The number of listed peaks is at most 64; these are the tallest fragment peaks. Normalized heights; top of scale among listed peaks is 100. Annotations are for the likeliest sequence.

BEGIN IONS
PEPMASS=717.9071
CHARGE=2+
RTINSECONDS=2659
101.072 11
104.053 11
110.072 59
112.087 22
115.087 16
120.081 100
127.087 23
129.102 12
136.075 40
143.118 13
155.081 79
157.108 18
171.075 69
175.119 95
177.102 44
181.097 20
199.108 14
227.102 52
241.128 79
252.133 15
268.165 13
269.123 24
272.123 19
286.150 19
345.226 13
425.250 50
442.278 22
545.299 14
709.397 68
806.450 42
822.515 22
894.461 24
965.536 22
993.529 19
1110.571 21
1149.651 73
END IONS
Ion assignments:
175.119,y1
345.226,y3
442.278,y4
822.515,y8
1149.651,y11
286.150,b2
894.461,b8
993.529,b9
157.108,y1-H2O
425.250,y4-NH3
269.123,b2-NH3
965.536,a9
709.397,parent-NH3^2
268.165,internal-AVP
112.087,Imm-R-NH3
Candidate peptides:
1) REPETPLAVPGLR (high, 99%)
Modifications: none | Molecular formula: C63H107N19O19 | Calculated monoisotopic mass: 1433.7991 Da | Share of listed intensity explained: 40% | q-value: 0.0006 | Species: Homo sapiens | Observed mass: 1433.800 Da | Order taken from the database: R1-E2, P3-T5, P6-A8, G11-L12

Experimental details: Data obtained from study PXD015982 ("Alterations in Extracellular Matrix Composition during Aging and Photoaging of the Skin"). The specimen is from Homo sapiens. Sample details: material: skin, hip. Proteins were subjected to digestion with trypsin. Instrument: LTQ Orbitrap Velos.